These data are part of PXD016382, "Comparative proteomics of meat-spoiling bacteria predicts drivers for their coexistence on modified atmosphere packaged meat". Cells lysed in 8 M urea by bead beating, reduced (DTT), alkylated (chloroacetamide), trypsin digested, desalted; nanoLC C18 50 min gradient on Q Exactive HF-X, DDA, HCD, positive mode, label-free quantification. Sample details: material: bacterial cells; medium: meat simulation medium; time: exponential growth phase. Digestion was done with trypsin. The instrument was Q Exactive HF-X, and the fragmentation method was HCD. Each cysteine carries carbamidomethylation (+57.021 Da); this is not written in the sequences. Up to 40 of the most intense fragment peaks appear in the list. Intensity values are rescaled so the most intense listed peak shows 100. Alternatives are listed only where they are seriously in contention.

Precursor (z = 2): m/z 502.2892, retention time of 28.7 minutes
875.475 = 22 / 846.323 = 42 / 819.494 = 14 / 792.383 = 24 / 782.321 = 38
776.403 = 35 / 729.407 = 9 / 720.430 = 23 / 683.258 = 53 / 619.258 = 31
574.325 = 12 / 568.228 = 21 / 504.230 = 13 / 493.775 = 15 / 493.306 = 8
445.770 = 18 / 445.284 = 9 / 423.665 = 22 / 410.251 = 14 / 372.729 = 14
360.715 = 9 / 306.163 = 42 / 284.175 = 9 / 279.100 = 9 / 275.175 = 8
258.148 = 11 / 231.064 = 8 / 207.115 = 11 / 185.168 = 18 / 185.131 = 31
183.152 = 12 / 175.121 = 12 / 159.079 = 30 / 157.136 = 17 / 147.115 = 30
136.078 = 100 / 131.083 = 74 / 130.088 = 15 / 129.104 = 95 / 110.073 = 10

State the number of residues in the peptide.
Peptide length = 8 residues.

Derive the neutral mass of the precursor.
Subtract 1.00728 from the m/z and multiply the result by 2: 1002.564 Da.

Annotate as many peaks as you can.
mz,ion
129.10,y1-H2O
776.40,y6
147.12,y1
875.48,y7
130.09,y1-NH3
493.78,parent-NH3^2
574.33,y5
258.15,y2-NH3
729.41,b6
445.28,y4
275.18,y2

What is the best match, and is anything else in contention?
KVW[Oxidation]EGIQK (prob. 0.90)

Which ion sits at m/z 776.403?
Identity of m/z 776.403: y6 - the last 6 residues (WEGIQK), charge 1+.